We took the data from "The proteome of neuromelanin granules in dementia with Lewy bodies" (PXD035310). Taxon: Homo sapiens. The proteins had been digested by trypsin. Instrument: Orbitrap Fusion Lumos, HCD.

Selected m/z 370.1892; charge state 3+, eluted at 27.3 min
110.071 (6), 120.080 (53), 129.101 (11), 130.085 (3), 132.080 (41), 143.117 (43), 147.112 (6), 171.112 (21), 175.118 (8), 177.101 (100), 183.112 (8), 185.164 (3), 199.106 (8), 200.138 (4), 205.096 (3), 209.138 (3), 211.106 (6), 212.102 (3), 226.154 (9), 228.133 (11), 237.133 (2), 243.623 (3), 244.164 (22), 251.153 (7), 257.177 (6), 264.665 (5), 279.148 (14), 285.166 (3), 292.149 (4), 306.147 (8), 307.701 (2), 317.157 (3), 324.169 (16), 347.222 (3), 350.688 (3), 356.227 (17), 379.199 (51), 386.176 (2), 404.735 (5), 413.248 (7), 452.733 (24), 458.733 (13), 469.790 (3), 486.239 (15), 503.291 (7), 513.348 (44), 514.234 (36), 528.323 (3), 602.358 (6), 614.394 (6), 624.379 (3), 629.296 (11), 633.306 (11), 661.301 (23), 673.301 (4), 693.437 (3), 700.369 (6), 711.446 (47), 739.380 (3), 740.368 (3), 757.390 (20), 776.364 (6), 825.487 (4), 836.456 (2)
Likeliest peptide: (+57.02)-FFGGDRGAPK
Assignment confidence: fairly confident
Mods: carbamidomethylation on the N-terminus
Elemental formula: C50H73N15O14
Theoretical neutral mass: 1107.5461 Da
Intensity explained: 42%
Protein match: Myelin basic protein (MBP, P02686)
Protein positions: 178-187
Taxon: Homo sapiens
Residues the ladder does not order: G4-D5, R6-A8
Annotation:
* 147.112 = y1
* 244.164 = y2
* 528.323 = y5
* 264.665 = y5 2+
* 700.369 = y7
* 350.688 = y7 2+
* 757.390 = y8
* 379.199 = y8 2+
* 452.733 = y9 2+
* 205.096 = b1
* 129.101 = y1-H2O
* 130.085 = y1-NH3
* 226.154 = y2-H2O
* 739.380 = y8-H2O
* 740.368 = y8-NH3
* 177.101 = a1
* 324.169 = a2
* 285.166 = int(RGA)
* 386.176 = int(GGDR)
* 120.080 = imm F